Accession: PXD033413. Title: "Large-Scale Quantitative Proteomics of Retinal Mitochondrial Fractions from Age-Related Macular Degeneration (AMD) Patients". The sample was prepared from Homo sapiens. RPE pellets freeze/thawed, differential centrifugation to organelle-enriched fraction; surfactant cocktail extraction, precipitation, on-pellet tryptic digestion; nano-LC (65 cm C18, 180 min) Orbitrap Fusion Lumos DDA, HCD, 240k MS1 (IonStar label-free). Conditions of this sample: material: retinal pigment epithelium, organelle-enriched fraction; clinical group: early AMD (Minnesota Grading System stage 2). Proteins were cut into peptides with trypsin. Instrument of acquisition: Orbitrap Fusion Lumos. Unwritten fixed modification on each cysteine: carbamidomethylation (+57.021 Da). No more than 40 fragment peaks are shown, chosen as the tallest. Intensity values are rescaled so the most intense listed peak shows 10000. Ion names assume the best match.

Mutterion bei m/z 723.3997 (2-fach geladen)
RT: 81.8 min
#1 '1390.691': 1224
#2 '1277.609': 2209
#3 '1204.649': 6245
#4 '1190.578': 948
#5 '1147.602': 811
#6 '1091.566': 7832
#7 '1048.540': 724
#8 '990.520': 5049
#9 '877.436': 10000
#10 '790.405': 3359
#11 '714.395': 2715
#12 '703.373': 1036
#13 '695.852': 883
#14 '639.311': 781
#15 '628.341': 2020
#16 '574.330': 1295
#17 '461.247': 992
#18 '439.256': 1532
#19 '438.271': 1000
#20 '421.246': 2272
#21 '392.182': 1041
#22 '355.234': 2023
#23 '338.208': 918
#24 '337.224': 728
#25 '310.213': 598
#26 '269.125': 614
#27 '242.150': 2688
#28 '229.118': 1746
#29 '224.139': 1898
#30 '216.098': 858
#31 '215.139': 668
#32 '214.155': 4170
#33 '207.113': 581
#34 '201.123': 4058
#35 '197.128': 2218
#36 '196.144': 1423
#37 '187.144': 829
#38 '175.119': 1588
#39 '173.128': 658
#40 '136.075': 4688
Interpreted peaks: 175.119: y1; 461.247: y4; 574.330: y5; 703.373: y6; 790.405: y7; 877.436: y8; 990.520: y9; 1091.566: y10; 1204.649: y11; 242.150: b2; 355.234: b3; 224.139: b2-H2O; 337.224: b3-H2O; 338.208: b3-NH3; 438.271: b4-H2O; 439.256: b4-NH3; 214.155: a2; 714.395: precursor-H2O 2+; 173.128: internal-LS-CO; 187.144: internal-LT-CO; 197.128: internal-LT-H2O; 201.123: internal-LS; 215.139: internal-LT; 216.098: internal-SQ
What it could be: {"QLLTLSSELSQAR": "secure, 99%"}
Modified residues: none; Calculated monoisotopic mass: 1444.7886 Da; Matched intensity: 74%; Protein's organism: Homo sapiens